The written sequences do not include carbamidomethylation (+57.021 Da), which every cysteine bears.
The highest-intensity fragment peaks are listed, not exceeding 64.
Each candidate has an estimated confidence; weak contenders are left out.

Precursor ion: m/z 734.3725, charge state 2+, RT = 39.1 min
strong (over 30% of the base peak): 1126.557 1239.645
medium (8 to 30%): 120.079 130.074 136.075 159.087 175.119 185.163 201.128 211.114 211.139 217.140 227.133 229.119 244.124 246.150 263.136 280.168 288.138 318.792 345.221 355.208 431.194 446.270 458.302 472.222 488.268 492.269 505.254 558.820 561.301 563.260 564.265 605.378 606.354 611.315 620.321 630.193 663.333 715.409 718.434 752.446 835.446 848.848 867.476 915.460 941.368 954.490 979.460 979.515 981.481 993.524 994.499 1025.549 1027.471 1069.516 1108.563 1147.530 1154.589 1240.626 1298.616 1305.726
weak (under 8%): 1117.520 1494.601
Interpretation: EVIGDSDFFLVAR (probable, 90%)
Modified residues: none
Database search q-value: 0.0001
Species: Actinidia chinensis
Measured neutral mass: 1466.730 Da
Peak labels: 175.119 [y1], 345.221 [y3], 458.302 [y4], 605.378 [y5], 752.446 [y6], 867.476 [y7], 954.490 [y8], 1069.516 [y9], 1126.557 [y10], 1239.645 [y11], 620.321 [y11^2], 229.119 [b2], 1108.563 [y10-H2O], 611.315 [y11-H2O^2], 120.079 [imm(F)]

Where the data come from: In terms of species, the sample is from Actinidia chinensis. Conditions of this sample: material: extracellular vesicles from pollen; treatment: germinated pollen; medium: germination medium (10% sucrose, boric acid, calcium nitrate). Digestion was done with trypsin. The mass spectrometer used for acquisition was TripleTOF 6600.